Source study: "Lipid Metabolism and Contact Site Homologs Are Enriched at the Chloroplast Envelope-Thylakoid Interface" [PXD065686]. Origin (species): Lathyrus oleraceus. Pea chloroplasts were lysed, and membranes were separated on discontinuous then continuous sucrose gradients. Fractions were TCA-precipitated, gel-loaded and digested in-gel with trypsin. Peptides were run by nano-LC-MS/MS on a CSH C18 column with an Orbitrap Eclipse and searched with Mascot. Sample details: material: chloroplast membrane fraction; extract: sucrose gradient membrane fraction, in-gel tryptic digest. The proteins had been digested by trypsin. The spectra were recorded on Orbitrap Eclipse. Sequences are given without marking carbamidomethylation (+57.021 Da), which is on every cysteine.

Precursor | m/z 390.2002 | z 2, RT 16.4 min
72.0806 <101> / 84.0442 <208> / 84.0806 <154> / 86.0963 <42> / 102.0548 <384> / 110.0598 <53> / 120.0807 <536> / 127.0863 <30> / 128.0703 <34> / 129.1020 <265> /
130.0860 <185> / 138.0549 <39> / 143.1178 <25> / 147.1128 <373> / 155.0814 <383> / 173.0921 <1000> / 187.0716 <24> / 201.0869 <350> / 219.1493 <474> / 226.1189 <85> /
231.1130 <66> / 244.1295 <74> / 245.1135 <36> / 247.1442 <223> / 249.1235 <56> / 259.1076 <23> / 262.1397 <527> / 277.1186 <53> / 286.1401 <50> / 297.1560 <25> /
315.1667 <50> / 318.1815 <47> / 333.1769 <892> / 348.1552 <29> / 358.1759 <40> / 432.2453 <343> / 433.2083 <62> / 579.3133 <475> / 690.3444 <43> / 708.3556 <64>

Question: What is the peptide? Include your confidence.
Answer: AEFVADK, confident

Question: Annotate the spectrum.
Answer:
147.1128: y1 +K
262.1397: y2 +D
333.1769: y3 +A
432.2453: y4 +V
579.3133: y5 +F
708.3556: y6 +E
201.0869: b2 +AE
348.1552: b3 +F
129.1020: y1-H2O
130.0860: y1-NH3
244.1295: y2-H2O
245.1135: y2-NH3
315.1667: y3-H2O
690.3444: y6-H2O
173.0921: a2
187.0716: int AD
219.1493: int FV-CO
247.1442: int FV
249.1235: int EF-CO
259.1076: int EF-H2O
277.1186: int EF
286.1401: int VAD
318.1815: int FVA
433.2083: int FVAD
72.0806: immonium V
84.0442: immonium E-H2O
84.0806: immonium K-NH3
102.0548: immonium E
120.0807: immonium F

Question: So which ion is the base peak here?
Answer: At m/z 173.0921: a2, corresponding to the first 2 residues (AE), charge 1+, minus CO.